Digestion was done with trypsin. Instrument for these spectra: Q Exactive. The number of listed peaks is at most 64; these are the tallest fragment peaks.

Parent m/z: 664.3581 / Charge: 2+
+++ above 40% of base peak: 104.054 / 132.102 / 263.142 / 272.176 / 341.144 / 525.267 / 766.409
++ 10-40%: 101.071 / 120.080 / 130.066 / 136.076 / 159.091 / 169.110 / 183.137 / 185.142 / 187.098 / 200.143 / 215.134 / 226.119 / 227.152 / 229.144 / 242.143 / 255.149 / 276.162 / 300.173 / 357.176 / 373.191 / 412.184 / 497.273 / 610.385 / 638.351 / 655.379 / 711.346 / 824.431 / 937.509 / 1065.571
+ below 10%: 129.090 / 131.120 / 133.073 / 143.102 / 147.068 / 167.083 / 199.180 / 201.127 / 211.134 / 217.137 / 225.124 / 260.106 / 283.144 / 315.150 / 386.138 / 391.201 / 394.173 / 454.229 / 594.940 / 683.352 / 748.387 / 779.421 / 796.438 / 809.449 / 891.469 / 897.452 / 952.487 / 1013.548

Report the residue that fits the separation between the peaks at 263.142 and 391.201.
Gap: 128.059 | Match: glutamine (Q) | Residue mass: 128.059

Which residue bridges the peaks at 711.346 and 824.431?
That is a gap of 113.085, so it matches leucine or isoleucine (L/I) (residue mass 113.084).

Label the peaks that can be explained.
Imm-Q = 101.071, Imm-M = 104.054, y1 = 132.102, Imm-W = 159.091, internal PAG = 226.119, y2 = 263.142, a2 = 272.176, b2 = 300.173, internal PAGD = 341.144, internal GDAL = 357.176, y3-18 = 373.191, y3 = 391.201, internal PAGDA = 412.184, internal PAGDAL = 525.267, a7 = 683.352, b7 = 711.346, a8 = 796.438, b8 = 824.431, b9 = 937.509, b10 = 1065.571

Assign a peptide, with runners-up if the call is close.
1. WLPAGDALLQMI | 99%

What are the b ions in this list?
b2, b7, b8, b9 and b10.

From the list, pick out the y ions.
y1, y2 and y3.